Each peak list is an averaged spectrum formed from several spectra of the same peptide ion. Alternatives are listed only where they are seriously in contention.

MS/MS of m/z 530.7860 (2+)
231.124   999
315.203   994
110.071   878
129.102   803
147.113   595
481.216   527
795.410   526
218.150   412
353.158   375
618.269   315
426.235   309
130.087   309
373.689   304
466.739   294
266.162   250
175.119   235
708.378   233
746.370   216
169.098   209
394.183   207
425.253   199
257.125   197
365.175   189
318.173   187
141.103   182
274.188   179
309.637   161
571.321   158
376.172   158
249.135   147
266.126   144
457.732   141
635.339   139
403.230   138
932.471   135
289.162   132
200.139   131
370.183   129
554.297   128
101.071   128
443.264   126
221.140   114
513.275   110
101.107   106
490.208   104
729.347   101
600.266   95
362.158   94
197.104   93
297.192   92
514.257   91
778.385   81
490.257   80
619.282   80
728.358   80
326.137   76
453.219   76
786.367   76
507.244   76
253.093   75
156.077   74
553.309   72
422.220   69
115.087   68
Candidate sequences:
1. KHSHQQPAK - 99%
Mods: none
Monoisotopic mass: 1059.5574 Da
Share of listed intensity explained: 71%
Backbone bonds with an ion: 8 of 8
Protein: Acid shock protein (asr, P36560)
Protein positions: 87-95
Identified fragments: 315.203 [y3], 110.071 [imm. H], 129.102 [y1-H2O], 147.113 [y1], 481.216 [internal-SHQQ], 795.410 [y7], 218.150 [y2], 353.158 [internal-SHQ], 426.235 [y4-NH3], 130.087 [y1-NH3], 373.689 [b6++], 466.739 [y8++], 266.162 [b2], 708.378 [y6], 746.370 [b6], 169.098 [internal-PA], 394.183 [internal-HQQ], 425.253 [y4-H2O], 257.125 [internal-QQ], 365.175 [b6-NH3++], 141.103 [internal-PA-CO], 571.321 [y5], 249.135 [b2-NH3], 266.126 [internal-HQ], 457.732 [b8++], 932.471 [y8], 200.139 [y2-H2O], 554.297 [y5-NH3], 101.071 [imm. Q], 443.264 [y4], 101.107 [a1], 729.347 [b6-NH3], 362.158 [internal-HSH], 297.192 [y3-H2O], 778.385 [y7-NH3], 490.257 [b4], 728.358 [b6-H2O], 422.220 [b7++]

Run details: In terms of species, the sample is from Escherichia coli. Frag. method: HCD.